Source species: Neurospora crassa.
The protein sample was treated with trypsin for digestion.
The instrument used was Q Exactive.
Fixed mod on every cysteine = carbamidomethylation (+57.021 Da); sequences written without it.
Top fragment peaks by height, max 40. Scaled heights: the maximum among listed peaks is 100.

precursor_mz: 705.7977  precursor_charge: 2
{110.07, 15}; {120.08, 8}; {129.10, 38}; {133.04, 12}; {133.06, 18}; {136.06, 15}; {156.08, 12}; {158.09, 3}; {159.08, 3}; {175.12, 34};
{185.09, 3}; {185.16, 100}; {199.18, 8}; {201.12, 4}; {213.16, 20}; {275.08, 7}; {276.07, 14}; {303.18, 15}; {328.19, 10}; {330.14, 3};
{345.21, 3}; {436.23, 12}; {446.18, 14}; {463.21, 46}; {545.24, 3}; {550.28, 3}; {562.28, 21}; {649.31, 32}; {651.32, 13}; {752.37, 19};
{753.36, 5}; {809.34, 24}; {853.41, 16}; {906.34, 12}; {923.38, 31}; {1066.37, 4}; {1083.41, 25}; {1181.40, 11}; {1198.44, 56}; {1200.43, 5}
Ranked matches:
* VIDCNCSVCQR (almost certain)
Modified residues: only the fixed ones
Elemental formula: C53H91N19O20S3
Calculated mass: 1409.5850 Da
Explained intensity: 71%
Bond coverage: 9 of 10
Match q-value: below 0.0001
Source protein: CENP-V/GFA domain-containing protein (NCU04342, Q7RX34)
Taxon: Neurospora crassa
Measured neutral mass: 1409.581 Da
Residues the ladder does not order: V1-I2
Marked peaks:
  133.04 imm(C(cam))
  158.09 y1-17
  175.12 y1
  185.16 a2
  213.16 b2
  275.08 int. CN
  276.07 int. DC
  303.18 y2
  328.19 b3
  446.18 y3-17
  463.21 y3
  545.24 y4-17
  562.28 y4
  649.31 y5
  809.34 y6
  906.34 y7-17
  923.38 y7
  1066.37 y8-17
  1083.41 y8
  1181.40 y9-17
  1198.44 y9